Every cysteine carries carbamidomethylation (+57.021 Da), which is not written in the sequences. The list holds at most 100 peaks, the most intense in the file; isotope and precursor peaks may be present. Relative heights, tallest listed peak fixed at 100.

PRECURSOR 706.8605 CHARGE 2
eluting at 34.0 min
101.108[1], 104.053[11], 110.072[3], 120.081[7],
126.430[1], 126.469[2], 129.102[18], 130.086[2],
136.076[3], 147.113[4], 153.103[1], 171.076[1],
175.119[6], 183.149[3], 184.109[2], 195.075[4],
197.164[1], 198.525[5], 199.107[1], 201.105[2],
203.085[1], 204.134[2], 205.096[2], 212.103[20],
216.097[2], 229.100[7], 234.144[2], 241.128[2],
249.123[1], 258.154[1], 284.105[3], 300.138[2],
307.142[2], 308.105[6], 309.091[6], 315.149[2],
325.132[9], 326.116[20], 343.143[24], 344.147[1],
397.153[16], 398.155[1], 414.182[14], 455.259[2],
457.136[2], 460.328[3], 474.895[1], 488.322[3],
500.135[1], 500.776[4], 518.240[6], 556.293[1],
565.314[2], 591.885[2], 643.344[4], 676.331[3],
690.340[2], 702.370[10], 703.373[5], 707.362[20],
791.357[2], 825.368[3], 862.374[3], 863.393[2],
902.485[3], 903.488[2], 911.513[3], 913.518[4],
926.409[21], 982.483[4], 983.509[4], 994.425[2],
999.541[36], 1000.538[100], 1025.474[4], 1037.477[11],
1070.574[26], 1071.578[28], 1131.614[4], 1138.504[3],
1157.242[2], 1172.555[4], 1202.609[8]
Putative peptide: NPMAPTVHLNYR (0.99)
Mods: none
Formula: C62H97N19O17S
Matched intensity: 43%
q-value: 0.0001
From protein: coproporphyrinogen oxidase (SMACR_02306, A0A8S8ZYG4)
Peak identities: immonium M 104.053; immonium H 110.072; immonium Y 136.076; y_1 175.119; a_2 184.109; b_2-NH3 195.075; b_2 212.103; internal-PMA 300.138; a_3 315.149; b_3-H2O 325.132; b_3-NH3 326.116; b_3 343.143; b_3 M+1 344.147; b_4-NH3 397.153; b_4-NH3 M+1 398.155; b_4 414.182; y_4 565.314; y_5 702.370; y_5 M+1 703.373; y_7 902.485; y_7 M+1 903.488; y_8 999.541; y_9 1070.574; y_9 M+1 1071.578

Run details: The sample was taken from Sordaria macrospora. Sample details: strain: R19027 (wild type); genotype: wild type; genome: PRJNA391581; material: mycelium; time: 7 days; medium: BMM liquid medium; method: trypsin digestion, pH 8. Proteins were proteolysed with trypsin.